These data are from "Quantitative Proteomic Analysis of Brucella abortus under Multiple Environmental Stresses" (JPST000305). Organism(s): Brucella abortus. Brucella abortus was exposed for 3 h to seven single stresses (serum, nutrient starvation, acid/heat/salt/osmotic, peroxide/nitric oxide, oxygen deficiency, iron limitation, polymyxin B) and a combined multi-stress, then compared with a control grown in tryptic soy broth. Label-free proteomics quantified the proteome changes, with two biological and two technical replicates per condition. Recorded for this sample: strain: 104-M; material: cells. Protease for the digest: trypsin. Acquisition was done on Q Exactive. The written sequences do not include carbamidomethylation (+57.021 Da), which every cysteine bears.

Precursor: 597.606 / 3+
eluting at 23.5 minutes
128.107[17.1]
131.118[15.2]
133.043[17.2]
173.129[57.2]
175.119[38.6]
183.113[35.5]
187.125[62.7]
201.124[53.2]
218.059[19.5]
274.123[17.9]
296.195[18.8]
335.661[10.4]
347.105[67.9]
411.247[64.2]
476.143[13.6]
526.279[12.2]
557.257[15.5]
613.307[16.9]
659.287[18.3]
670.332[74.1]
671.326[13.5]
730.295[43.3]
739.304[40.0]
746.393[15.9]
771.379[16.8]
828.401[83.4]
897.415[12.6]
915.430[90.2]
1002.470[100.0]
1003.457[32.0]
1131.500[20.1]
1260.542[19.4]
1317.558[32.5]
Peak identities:
y1	175.119
y3	411.247
y4	526.279
y5	613.307
y6	670.332
y6++	335.661
y7	771.379
y8	828.401
y9	915.430
y10	1002.470
y11	1131.500
y12	1260.542
y13	1317.558
y13++	659.287
y14++	739.304
b2	201.124
y9-H2O	897.415
y11-H2O++	557.257
y14-H2O++	730.295
b2-H2O	183.113
b3-H2O	296.195
a2	173.129
internal CG	218.059
internal IC	274.123
internal CGE	347.105
internal CGEE	476.143
imm C(cam)	133.043
First choice: VTICGEESSGTGSDHVR, probability 99%
PTMs: only the fixed ones | Molecular formula: C70H115N23O30S | Calculated mass: 1789.7901 Da | Share of listed intensity explained: 87% | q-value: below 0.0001 | Measured neutral mass: 1789.796 Da | Residues whose order the peaks leave open: V1-T2, H15-V16